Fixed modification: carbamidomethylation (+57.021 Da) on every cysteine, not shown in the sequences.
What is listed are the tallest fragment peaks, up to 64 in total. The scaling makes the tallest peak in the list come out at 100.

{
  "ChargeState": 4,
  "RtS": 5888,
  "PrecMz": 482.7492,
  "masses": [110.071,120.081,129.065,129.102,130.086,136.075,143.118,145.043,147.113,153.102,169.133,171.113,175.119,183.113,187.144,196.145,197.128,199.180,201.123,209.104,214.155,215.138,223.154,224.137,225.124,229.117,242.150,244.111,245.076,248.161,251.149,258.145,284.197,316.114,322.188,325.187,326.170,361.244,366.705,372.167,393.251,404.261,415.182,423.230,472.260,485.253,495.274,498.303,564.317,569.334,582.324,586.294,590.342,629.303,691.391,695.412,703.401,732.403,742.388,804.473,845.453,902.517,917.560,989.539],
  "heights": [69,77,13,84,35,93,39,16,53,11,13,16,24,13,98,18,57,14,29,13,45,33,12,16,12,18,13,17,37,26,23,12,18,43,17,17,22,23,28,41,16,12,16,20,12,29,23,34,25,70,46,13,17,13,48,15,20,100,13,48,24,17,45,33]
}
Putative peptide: VAIYKLTGAVM(+15.99)HYGNM(+15.99)K
Reliability: 90%
Mods: oxidation on M11 and oxidation on M16
Elemental formula: C86H138N22O24S2
Precursor mass error: -1.0 ppm
Share of listed intensity explained: 31%
Bonds covered: 6 of 16
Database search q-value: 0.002
From protein: Myosin-4 (Myh4, Q5SX39)
Neutral mass: 1926.968 Da
Assignments: 732.403 = b13²⁺, 136.075 = imm. Y, 129.102 = y1-H2O, 110.071 = imm. H, 147.113 = y1, 582.324 = b11²⁺, 917.560 = b9, 143.118 = a2, 130.086 = y1-NH3, 284.197 = b3, 171.113 = b2, 153.102 = b2-H2O

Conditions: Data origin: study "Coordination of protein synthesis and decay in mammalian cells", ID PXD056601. Species of origin: Mus musculus. The digestion used trypsin. Tandem mass spectra were obtained on Orbitrap Exploris 480 by means of HCD fragmentation.